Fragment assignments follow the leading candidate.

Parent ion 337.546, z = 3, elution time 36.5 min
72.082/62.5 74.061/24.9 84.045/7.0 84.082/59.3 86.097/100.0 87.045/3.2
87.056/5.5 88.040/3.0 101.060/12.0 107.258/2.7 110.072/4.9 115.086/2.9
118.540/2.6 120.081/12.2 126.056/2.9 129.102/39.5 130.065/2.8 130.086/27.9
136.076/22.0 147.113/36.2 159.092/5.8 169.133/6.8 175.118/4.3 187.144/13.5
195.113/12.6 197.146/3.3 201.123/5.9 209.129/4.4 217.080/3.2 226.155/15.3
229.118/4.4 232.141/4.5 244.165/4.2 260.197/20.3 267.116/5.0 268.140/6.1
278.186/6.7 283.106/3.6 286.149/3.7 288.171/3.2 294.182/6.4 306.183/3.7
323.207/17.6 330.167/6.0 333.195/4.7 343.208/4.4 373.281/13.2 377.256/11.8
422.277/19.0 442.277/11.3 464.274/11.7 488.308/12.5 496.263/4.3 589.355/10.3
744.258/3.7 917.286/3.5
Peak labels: 147.11 y1, 74.06 y1 2+, 260.20 y2, 373.28 y3, 187.14 y3 2+, 488.31 y4, 589.36 y5, 226.16 b2, 323.21 b3, 422.28 b4, 129.10 y1-H2O, 130.09 y1-NH3, 209.13 b2-NH3, 306.18 b3-NH3, 195.11 int. PP, 201.12 int. VT, 217.08 int. TD, 229.12 int. DL, 294.18 int. PPV, 330.17 int. TDL, 72.08 imm. V, 84.08 imm. K-NH3, 86.10 imm. L/I, 88.04 imm. D
Proposed peptide: KPPVTDLIK (confident)
Molecular formula: C47H83N11O13
Explained intensity: 73%
Stretches of unproven order: K1-P2

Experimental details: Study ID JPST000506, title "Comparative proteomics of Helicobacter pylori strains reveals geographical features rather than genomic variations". Sample conditions: organism: Helicobacter pylori. Enzymatic digestion was performed using trypsin.